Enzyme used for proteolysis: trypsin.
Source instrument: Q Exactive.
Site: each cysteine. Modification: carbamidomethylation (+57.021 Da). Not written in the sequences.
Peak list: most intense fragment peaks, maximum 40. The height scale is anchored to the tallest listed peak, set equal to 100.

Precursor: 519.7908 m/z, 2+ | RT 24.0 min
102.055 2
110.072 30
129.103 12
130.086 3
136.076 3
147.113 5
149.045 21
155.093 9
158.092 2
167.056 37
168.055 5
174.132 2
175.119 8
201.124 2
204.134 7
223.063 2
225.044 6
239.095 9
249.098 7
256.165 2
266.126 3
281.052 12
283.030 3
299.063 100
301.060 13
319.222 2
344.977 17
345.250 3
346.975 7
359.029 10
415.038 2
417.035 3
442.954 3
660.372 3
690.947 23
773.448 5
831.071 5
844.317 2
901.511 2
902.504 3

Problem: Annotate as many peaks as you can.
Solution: 175.119 y1; 660.372 y6; 773.448 y7; 901.511 y8; 266.126 b2; 158.092 y1-NH3; 249.098 b2-NH3; 102.055 E immonium; 110.072 H immonium

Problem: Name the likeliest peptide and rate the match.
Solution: HQIAALTER
Estimated probability: 98%